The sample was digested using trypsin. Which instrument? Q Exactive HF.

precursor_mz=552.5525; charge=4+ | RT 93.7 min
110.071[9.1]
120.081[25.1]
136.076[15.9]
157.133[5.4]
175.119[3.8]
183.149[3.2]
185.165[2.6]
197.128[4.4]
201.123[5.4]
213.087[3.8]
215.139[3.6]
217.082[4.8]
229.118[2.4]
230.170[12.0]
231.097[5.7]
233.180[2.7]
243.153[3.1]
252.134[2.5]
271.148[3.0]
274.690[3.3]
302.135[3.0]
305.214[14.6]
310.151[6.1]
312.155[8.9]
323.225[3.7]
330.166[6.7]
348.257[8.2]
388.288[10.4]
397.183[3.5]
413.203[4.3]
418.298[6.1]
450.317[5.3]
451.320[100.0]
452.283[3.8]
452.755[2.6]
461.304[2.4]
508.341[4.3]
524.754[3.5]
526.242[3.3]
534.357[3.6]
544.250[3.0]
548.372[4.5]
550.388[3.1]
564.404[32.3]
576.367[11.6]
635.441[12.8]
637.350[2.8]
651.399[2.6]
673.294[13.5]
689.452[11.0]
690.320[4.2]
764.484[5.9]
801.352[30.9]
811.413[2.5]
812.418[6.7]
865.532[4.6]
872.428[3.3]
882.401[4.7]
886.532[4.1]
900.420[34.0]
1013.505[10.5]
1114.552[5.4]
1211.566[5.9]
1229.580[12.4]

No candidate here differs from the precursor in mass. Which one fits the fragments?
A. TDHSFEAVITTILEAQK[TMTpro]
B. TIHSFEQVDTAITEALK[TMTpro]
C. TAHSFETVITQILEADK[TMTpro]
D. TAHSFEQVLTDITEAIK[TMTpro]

D fits best. Totals of matched b and y ions: 2 for A, 7 for B, 5 for C and 14 for D.

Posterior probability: 99%
Assignments:
110.071,imm. H
120.081,imm. F
197.128,internal LT-H2O
201.123,internal DI-CO
213.087,internal TE-H2O
215.139,internal LT
217.082,internal TD
229.118,internal DI
231.097,internal TE
302.135,internal TEA
305.214,cleaved tag
310.151,b3
312.155,internal LTD-H2O
330.166,internal LTD
397.183,b4
451.320,y1
526.242,b5-H2O
544.250,b5
564.404,y2
635.441,y3
673.294,b6
764.484,y4
801.352,b7
865.532,y5
872.428,a8
900.420,b8
1013.505,b9
1114.552,b10
1211.566,b11-H2O
1229.580,b11